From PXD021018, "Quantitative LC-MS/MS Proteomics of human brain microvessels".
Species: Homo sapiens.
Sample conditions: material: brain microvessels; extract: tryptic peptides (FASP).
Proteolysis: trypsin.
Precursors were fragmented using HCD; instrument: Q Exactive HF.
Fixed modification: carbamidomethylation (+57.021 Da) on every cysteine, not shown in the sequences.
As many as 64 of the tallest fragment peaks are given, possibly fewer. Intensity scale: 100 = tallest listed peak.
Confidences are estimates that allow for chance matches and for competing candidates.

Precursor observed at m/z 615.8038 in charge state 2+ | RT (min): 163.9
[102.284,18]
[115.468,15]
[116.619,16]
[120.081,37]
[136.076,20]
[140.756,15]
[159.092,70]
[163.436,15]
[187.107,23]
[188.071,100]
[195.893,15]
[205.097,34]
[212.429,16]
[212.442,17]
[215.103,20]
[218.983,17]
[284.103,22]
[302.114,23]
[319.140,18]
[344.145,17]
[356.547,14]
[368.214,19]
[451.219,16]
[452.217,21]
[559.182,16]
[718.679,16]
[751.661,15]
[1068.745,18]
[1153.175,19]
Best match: VDLDVAGLENW (confidence 80%)
Neutral mass: 1229.593 Da
Assigned peaks: imm(W) (159.092), y1 (205.097), y2-NH3 (302.114), a2 (187.107), b2 (215.103), y2 (319.140), internal DLD (344.145)